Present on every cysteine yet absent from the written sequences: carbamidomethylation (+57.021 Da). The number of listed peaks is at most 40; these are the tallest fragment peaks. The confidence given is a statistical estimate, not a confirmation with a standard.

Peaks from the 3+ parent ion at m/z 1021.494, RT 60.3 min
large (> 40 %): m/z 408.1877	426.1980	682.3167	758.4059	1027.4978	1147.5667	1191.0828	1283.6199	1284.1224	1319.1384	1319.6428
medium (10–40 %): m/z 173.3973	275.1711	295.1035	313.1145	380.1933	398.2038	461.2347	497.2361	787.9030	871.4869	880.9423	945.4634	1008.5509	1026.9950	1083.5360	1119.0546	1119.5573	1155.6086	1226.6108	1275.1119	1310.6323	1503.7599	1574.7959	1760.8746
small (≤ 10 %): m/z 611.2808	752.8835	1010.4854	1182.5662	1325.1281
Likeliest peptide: AN[Ammonia-loss]GSIANASGALYEWAGGYAFHLPTVADAGK [70%]; alternatively another sequence or form [30%]
Peaks accounted for:
275.1711: y3+
295.1035: b4-H2O+
313.1145: b4+
398.2038: a5+
408.1877: b5-H2O+
426.1980: b5+
461.2347: y5+
497.2361: b6+
611.2808: b7+
682.3167: b8+
758.4059: y8+
787.9030: y16++
871.4869: y9+
880.9423: y17++
945.4634: y18++
1008.5509: y10+
1010.4854: b12+
1026.9950: y19++
1027.4978: y19++ 13C
1083.5360: y20++
1119.0546: y21++
1119.5573: y21++ 13C
1147.5667: y22++
1155.6086: y11+
1182.5662: y23-NH3++
1191.0828: y23++
1226.6108: y24++
1275.1119: y25-NH3++
1283.6199: y25++
1284.1224: y25++ 13C
1310.6323: y26-NH3++
1319.1384: y26++
1319.6428: y26++ 13C
1503.7599: y15+
1574.7959: y16+
1760.8746: y17+

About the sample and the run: Sample organism: Ferrimicrobium acidiphilum DSM 19497. Experimental condition: run type: fraction series; strain: DSM 19497; material: cells; fraction: basic reverse phase fraction 04. The protease used was trypsin. For these measurements the instrument was Orbitrap Fusion and fragmentation was done by HCD.